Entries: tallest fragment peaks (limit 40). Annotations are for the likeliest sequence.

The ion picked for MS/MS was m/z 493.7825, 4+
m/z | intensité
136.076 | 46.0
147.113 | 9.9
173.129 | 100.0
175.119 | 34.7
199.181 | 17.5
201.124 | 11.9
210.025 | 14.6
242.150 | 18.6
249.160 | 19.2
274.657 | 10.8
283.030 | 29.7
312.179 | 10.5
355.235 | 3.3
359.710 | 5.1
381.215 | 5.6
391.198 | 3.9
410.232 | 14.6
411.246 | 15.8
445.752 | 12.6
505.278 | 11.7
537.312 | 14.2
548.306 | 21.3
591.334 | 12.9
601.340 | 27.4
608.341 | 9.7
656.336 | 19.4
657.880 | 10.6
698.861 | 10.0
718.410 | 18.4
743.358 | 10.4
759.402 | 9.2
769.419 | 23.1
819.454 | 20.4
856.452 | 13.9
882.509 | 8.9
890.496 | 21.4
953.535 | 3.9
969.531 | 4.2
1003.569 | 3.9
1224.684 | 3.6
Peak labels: y1 175.12; y2 312.18; y3 411.25; y4 548.31; y4++ 274.66; y6 718.41; y6++ 359.71; y7 819.45; y7++ 410.23; y8 890.50; y8++ 445.75; y9 1003.57; y16+++ 591.33; b2 201.12; b7 743.36; b8 856.45; b9 969.53; a2 173.13
Proposed peptides:
- SIDVRDGILLATGLHVHR - 99%
Elemental formula: C86H146N28O25
Calculated monoisotopic mass: 1971.1014 Da
Mass error: -0.3 ppm
Matched intensity: 52%
Backbone bonds with an ion: 11 of 17
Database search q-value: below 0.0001
Species: Mus musculus
Residues the ladder does not order: S1-I2, D3-G7, G13-L14

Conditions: The analysed material came from Mus musculus. Sample conditions: material: nuclear extract; extract: GFP-trap immunoprecipitate. Enzyme: trypsin. Instrument = Q Exactive HF-X; fragmentation = HCD.